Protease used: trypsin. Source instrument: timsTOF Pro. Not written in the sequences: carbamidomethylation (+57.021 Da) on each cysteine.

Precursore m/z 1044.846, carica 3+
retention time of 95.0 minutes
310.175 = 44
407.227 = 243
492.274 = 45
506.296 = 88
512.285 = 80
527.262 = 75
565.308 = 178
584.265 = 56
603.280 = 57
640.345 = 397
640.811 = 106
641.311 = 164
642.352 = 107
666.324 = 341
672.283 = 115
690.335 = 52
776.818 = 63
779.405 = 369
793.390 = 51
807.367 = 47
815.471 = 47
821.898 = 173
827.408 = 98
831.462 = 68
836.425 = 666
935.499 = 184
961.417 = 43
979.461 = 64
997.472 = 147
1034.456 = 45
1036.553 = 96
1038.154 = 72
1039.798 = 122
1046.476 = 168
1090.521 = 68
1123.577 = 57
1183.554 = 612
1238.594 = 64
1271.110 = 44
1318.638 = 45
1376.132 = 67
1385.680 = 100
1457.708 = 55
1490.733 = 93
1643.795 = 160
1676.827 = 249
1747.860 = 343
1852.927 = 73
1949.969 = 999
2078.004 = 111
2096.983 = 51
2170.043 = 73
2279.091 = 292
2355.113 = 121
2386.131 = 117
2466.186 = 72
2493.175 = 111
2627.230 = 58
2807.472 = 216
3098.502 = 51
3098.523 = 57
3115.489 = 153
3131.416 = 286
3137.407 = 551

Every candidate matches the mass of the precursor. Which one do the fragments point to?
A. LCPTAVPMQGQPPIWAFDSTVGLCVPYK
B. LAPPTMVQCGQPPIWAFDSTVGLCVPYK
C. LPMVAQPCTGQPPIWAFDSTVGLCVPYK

Best fit: C
Matching b and y ions: 21 for A, 21 for B and 24 for C.

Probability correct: 99%
What each peak is:
- 1949.969: y17
- 836.425: y7
- 1183.554: b11
- 640.345: b6
- 779.405: y6
- 1747.860: b16
- 666.324: y5
- 2279.091: b21-H2O
- 1676.827: b15
- 407.227: y3
- 935.499: y8
- 565.308: int(PPIWA)
- 821.898: y14++
- 2078.004: y18
- 2493.175: y22
- 1385.680: y12
- 1036.553: y9
- 1490.733: b14
- 506.296: y4
- 512.285: b5
- 527.262: int(PMVAQ)
- 1852.927: y16
- 1238.594: y11
- 2627.230: b24
- 1123.577: y10
- 2096.983: b19
- 310.175: y2